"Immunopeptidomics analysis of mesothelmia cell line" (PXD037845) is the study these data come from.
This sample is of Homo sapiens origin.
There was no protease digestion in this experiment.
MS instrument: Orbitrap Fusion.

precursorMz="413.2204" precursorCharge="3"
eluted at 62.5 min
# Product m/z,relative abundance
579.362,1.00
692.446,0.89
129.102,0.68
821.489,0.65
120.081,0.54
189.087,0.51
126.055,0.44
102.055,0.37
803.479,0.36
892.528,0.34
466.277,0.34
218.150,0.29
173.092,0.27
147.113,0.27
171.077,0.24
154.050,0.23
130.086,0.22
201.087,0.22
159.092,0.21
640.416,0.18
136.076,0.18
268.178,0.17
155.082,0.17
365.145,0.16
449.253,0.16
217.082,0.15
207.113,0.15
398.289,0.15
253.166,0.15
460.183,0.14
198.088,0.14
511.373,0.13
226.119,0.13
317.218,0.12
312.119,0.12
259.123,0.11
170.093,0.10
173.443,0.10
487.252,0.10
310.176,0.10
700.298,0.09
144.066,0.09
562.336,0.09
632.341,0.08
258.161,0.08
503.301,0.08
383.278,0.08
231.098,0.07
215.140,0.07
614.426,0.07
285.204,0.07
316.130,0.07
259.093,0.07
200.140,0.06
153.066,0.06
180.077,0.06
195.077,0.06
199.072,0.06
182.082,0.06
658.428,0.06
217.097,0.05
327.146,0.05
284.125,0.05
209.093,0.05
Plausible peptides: {"SEEAEIIRKY": "high, 99%"}
Chemical formula: C54H88N14O19
Calculated monoisotopic mass: 1236.6350 Da
Precursor mass error: +3.5 ppm
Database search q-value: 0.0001
Source protein: Poly [ADP-ribose] polymerase 1 (PARP1, P09874)
Taxon: Homo sapiens
Marked peaks: immonium E 102.06, immonium Y 136.08, y1 182.08, a2 189.09, b2-18 199.07, b2 217.08, y2 310.18, internal IIR 383.28, internal IRK 398.29, y3-17 449.25, y3 466.28, internal IIRK 511.37, y4-17 562.34, y4 579.36, y5 692.45, y6-18 803.48, y6 821.49, y7 892.53